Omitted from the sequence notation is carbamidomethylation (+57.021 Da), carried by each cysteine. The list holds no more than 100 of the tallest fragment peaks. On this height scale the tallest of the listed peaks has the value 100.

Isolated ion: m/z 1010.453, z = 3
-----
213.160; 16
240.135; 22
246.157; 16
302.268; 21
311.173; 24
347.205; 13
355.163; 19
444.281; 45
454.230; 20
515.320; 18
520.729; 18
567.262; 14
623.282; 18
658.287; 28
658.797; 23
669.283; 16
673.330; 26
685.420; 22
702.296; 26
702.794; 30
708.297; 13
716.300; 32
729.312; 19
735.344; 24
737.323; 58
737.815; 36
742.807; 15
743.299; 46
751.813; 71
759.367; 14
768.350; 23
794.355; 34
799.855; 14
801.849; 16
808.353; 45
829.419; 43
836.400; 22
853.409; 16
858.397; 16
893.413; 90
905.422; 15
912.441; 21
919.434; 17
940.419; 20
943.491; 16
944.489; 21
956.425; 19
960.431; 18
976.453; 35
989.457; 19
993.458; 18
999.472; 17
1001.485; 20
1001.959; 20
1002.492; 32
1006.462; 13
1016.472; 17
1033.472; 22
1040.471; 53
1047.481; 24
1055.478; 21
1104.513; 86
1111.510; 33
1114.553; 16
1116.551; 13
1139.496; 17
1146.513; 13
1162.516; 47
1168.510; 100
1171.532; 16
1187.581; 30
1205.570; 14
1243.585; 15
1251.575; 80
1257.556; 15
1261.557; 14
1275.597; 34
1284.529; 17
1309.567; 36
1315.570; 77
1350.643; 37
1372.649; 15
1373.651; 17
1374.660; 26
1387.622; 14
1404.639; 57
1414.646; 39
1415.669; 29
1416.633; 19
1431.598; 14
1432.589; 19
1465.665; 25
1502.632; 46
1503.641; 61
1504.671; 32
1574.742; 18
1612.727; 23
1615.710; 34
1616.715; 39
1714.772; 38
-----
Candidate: [Gln->pyro-Glu]-QKDVFDSHDDNFAIVFGAM[Oxidation]GVNM[Oxidation]ETAR
How sure: near certain
Monoisotopic mass: 3028.3331 Da; Matched intensity: 50%; Backbone bonds with an ion: 17 of 26; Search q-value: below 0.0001; Organism: Ectocarpus siliculosus; Order taken from the database: Q1-K2, F5-H8, D9-N11, G17-A18, M23-E24, A26-R27
Peaks accounted for:
mz,ion
240.135,b2
246.157,y2
347.205,y3
355.163,b3
454.230,b4
520.729,y9^2
623.282,y5
658.287,y12^2
673.330,y6-CH4SO
716.300,b12^2
737.323,y6
742.807,b13-H2O^2
743.299,b13-NH3^2
751.813,b13^2
799.855,b14-NH3^2
808.353,b14^2
829.419,y8-CH4SO
836.400,y7
893.413,y8
940.419,b8
976.453,y9-CH4SO
1040.471,y9
1104.513,y11-CH4SO
1168.510,y11
1251.575,y12-CH4SO
1284.529,b11
1315.570,y12
1350.643,y13-CH4SO
1414.646,y13
1431.598,b12
1432.589,b12 isotope
1502.632,b13
1503.641,b13 isotope
1615.710,b14
1616.715,b14 isotope
1714.772,b15
Probably mixed in: LSSSAAVEIEQELNDMGAR/2 at m/z 1010.49, with y8 905.422, y9 1033.472, y10 1162.516, y11 1275.597, y12 1404.639, y14 1574.742

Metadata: Organism: Ectocarpus siliculosus. Sample details: strain: Ec32; material: histones from isolated nuclei; extract: acid-extracted histones, SDS-PAGE gel band, protease digest. The enzyme used for digestion was trypsin. Fragmentation by HCD; spectra measured on Q Exactive HF-X.